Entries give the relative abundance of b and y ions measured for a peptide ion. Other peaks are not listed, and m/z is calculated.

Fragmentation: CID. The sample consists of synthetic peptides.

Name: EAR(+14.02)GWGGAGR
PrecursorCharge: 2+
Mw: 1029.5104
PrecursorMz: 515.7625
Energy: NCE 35
peaks:
- [856.406, 80, "b9"]
- [799.385, 60, "b8"]
- [728.347, 20, "b7"]
- [671.326, 20, "b6"]
- [660.321, 230, "y7"]
- [614.305, 20, "b5"]
- [603.300, 50, "y6"]
- [451.241, 999, "y9^2"]
- [428.225, 30, "b4"]
- [417.220, 130, "y5"]
- [415.723, 30, "y8^2"]
- [400.196, 40, "b8^2"]
- [371.204, 60, "b3"]
- [360.199, 30, "y4"]
- [303.178, 20, "y3"]
- [175.119, 30, "y1"]

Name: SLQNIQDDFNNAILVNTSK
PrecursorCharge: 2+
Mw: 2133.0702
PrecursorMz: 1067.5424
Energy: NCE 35
peaks:
- [1805.903, 70, "y16"]
- [1799.892, 40, "b16"]
- [1691.860, 70, "y15"]
- [1685.849, 460, "b15"]
- [1586.781, 140, "b14"]
- [1578.776, 470, "y14"]
- [1473.697, 430, "b13"]
- [1450.717, 350, "y13"]
- [1360.613, 120, "b12"]
- [1335.690, 160, "y12"]
- [1289.576, 60, "b11"]
- [1220.663, 120, "y11"]
- [1175.533, 100, "b10"]
- [1073.595, 60, "y10"]
- [1024.026, 30, "y18^2"]
- [967.484, 220, "y17^2"]
- [959.552, 200, "y9"]
- [914.421, 50, "b8"]
- [903.455, 20, "y16^2"]
- [846.434, 50, "y15^2"]
- [845.509, 170, "y8"]
- [799.394, 80, "b7"]
- [774.472, 200, "y7"]
- [684.367, 40, "b6"]
- [668.349, 20, "y12^2"]
- [661.388, 999, "y6"]
- [610.835, 10, "y11^2"]
- [556.309, 150, "b5"]
- [548.304, 290, "y5"]
- [537.301, 10, "y10^2"]
- [449.235, 490, "y4"]
- [443.225, 40, "b4"]
- [335.193, 50, "y3"]

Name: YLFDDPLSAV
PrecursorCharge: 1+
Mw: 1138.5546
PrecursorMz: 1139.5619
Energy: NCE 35
peaks:
- [1022.483, 999, "b9"]
- [976.499, 20, "y9"]
- [951.446, 430, "b8"]
- [864.414, 310, "b7"]
- [863.415, 70, "y8"]
- [751.330, 30, "b6"]
- [716.346, 10, "y7"]
- [654.277, 80, "b5"]
- [601.319, 40, "y6"]
- [539.250, 20, "b4"]
- [486.292, 250, "y5"]

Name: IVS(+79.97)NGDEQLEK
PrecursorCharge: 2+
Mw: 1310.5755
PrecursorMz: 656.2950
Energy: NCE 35
peaks:
- [1198.499, 30, "y10"]
- [1165.477, 60, "b10"]
- [1099.430, 490, "y9"]
- [1036.435, 40, "b9"]
- [932.432, 80, "y8"]
- [923.351, 30, "b8"]
- [818.389, 130, "y7"]
- [795.292, 20, "b7"]
- [761.368, 100, "y6"]
- [666.249, 20, "b6"]
- [646.341, 110, "y5"]
- [599.753, 999, "y10^2"]
- [551.223, 130, "b5"]
- [550.219, 170, "y9^2"]
- [517.298, 120, "y4"]
- [494.201, 50, "b4"]
- [466.720, 30, "y8^2"]
- [409.698, 20, "y7^2"]
- [389.239, 120, "y3"]
- [381.187, 60, "y6^2"]
- [380.158, 70, "b3"]
- [323.674, 30, "y5^2"]
- [276.155, 70, "y2"]
- [213.160, 120, "b2"]

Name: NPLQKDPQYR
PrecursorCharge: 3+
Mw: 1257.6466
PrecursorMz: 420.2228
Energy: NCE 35
peaks:
- [696.367, 280, "b6"]
- [678.321, 20, "y5"]
- [581.341, 40, "b5"]
- [572.809, 180, "y9^2"]
- [563.294, 360, "y4"]
- [542.775, 30, "b9^2"]
- [524.283, 90, "y8^2"]
- [467.741, 10, "y7^2"]
- [466.241, 60, "y3"]
- [461.243, 60, "b8^2"]
- [403.711, 10, "y6^2"]
- [397.214, 20, "b7^2"]
- [348.687, 450, "b6^2"]
- [339.664, 90, "y5^2"]
- [338.182, 90, "y2"]
- [291.174, 80, "b5^2"]
- [282.150, 999, "y4^2"]
- [175.119, 20, "y1"]

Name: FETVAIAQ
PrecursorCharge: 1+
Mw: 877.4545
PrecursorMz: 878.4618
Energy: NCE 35
peaks:
- [732.393, 999, "b7"]
- [731.393, 31, "y7"]
- [661.356, 938, "b6"]
- [602.351, 108, "y6"]
- [548.271, 230, "b5"]
- [501.303, 61, "y5"]
- [477.234, 15, "b4"]
- [402.235, 92, "y4"]
- [378.166, 31, "b3"]
- [331.198, 15, "y3"]
- [277.118, 31, "b2"]

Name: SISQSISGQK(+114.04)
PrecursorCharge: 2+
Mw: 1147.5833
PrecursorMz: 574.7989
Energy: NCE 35
peaks:
- [948.474, 829, "y8"]
- [888.442, 240, "b9"]
- [861.442, 100, "y7"]
- [760.384, 30, "b8"]
- [733.384, 480, "y6"]
- [703.362, 120, "b7"]
- [646.352, 210, "y5"]
- [616.330, 180, "b6"]
- [533.268, 999, "y4"]
- [531.283, 20, "y9^2"]
- [503.246, 110, "b5"]
- [474.741, 929, "y8^2"]
- [446.236, 440, "y3"]
- [431.225, 20, "y7^2"]
- [416.214, 70, "b4"]
- [389.214, 70, "y2"]
- [288.155, 70, "b3"]
- [261.156, 509, "y1"]
- [201.123, 170, "b2"]

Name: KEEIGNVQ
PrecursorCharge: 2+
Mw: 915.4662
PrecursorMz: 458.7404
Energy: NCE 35
peaks:
- [770.404, 999, "b7"]
- [671.336, 250, "b6"]
- [659.336, 40, "y6"]
- [557.293, 50, "b5"]
- [530.293, 190, "y5"]
- [500.271, 500, "b4"]
- [417.209, 430, "y4"]
- [387.187, 170, "b3"]
- [385.706, 80, "b7^2"]
- [360.188, 30, "y3"]
- [258.145, 30, "b2"]
- [246.145, 260, "y2"]
- [147.076, 330, "y1"]

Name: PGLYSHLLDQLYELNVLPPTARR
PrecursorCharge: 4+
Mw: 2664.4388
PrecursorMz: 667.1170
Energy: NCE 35
peaks:
- [1237.658, 40, "b11"]
- [1124.573, 60, "b10"]
- [1074.600, 20, "y18^2"]
- [1023.606, 10, "y9"]
- [1006.070, 40, "y17^2"]
- [996.515, 60, "b9"]
- [949.528, 380, "y16^2"]
- [928.483, 90, "b16^2"]
- [909.563, 60, "y8"]
- [892.986, 460, "y15^2"]
- [881.488, 60, "b8"]
- [878.949, 130, "b15^2"]
- [856.803, 370, "y22^3"]
- [837.795, 250, "y21^3"]
- [835.473, 260, "y14^2"]
- [821.927, 90, "b14^2"]
- [810.494, 30, "y7"]
- [800.101, 210, "y20^3"]
- [771.444, 300, "y13^2"]
- [768.404, 110, "b7"]
- [765.385, 160, "b13^2"]
- [745.746, 80, "y19^3"]
- [716.736, 80, "y18^3"]
- [714.902, 999, "y12^2"]
- [700.864, 70, "b12^2"]
- [697.410, 110, "y6"]
- [655.320, 210, "b6"]
- [633.370, 430, "y11^2"]
- [619.332, 200, "b11^2"]
- [600.358, 120, "y5"]
- [568.849, 280, "y10^2"]
- [562.790, 350, "b10^2"]
- [557.318, 10, "y14^3"]
- [518.261, 40, "b5"]
- [514.631, 30, "y13^3"]
- [512.307, 180, "y9^2"]
- [503.305, 20, "y4"]
- [498.761, 280, "b9^2"]
- [476.937, 40, "y12^3"]
- [455.285, 50, "y8^2"]
- [441.248, 80, "b8^2"]
- [431.229, 30, "b4"]
- [405.751, 100, "y7^2"]
- [384.706, 130, "b7^2"]
- [349.209, 110, "y6^2"]
- [341.873, 10, "y9^3"]
- [331.220, 10, "y2"]
- [328.164, 110, "b6^2"]
- [303.859, 20, "y8^3"]
- [268.166, 20, "b3"]

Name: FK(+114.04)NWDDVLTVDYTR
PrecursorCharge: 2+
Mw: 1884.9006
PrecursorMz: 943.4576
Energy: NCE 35
peaks:
- [1711.796, 40, "b13"]
- [1610.749, 40, "b12"]
- [1496.702, 789, "y12"]
- [1447.685, 140, "b11"]
- [1382.659, 370, "y11"]
- [1332.658, 410, "b10"]
- [1233.590, 180, "b9"]
- [1196.579, 519, "y10"]
- [1132.542, 470, "b8"]
- [1081.552, 430, "y9"]
- [1019.458, 330, "b7"]
- [966.525, 330, "y8"]
- [920.390, 170, "b6"]
- [869.923, 130, "y13^2"]
- [867.457, 819, "y7"]
- [856.402, 20, "b13^2"]
- [805.878, 70, "b12^2"]
- [805.363, 170, "b5"]
- [754.373, 999, "y6"]
- [748.854, 20, "y12^2"]
- [691.833, 20, "y11^2"]
- [690.336, 130, "b4"]
- [653.325, 390, "y5"]
- [598.793, 20, "y10^2"]
- [554.257, 839, "y4"]
- [504.257, 170, "b3"]
- [439.230, 390, "y3"]
- [390.214, 200, "b2"]
- [276.167, 30, "y2"]